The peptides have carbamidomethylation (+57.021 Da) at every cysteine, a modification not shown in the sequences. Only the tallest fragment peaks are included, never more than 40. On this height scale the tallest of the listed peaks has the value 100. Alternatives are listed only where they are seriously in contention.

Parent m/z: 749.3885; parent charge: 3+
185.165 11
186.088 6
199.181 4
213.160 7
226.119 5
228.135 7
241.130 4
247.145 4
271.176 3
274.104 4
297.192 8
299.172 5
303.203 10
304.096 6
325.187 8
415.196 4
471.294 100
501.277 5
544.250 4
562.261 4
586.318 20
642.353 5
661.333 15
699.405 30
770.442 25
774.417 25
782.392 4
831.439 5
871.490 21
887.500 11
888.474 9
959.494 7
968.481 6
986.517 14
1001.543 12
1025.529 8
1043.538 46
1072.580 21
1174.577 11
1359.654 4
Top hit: GNDKFVILGGAMGDTALDPAGVK
Match probability: 99%
Calculated mass: 2245.1413 Da; Error: +1.1 ppm; Backbone bonds with an ion: 15 of 22; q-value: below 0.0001; Source protein: Large ribosomal subunit protein uL10 (rplJ, A1B013); Precursor neutral mass: 2245.144 Da; Stretches of unproven order: G1-K4, P19-A20, G21-K23
Interpreted peaks:
* 185.165 = int VI-CO
* 186.088 = int GGA
* 213.160 = int VI
* 226.119 = int PAG
* 228.135 = int LGG
* 247.145 = int FV
* 274.104 = int GDT
* 299.172 = int LGGA
* 303.203 = y3
* 304.096 = int MGD
* 325.187 = int PAGV
* 415.196 = b4
* 471.294 = y5
* 501.277 = b10^2+
* 544.250 = b5-H2O
* 562.261 = b5
* 586.318 = y6
* 661.333 = b6
* 699.405 = y7
* 770.442 = y8
* 774.417 = b7
* 871.490 = y9
* 887.500 = b8
* 986.517 = y10
* 1001.543 = b10
* 1025.529 = y11-H2O
* 1043.538 = y11
* 1072.580 = b11
* 1174.577 = y12
* 1359.654 = y15

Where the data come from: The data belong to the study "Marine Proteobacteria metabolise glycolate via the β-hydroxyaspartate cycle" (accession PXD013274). Derived from Paracoccus denitrificans PD1222. Experimental condition: strain: PD1222; material: cells; time: mid-exponential phase; extract: SDS lysate, tryptic peptides (SP3). Peptides were produced with trypsin as the protease. The experiment used Q Exactive as its mass spectrometer.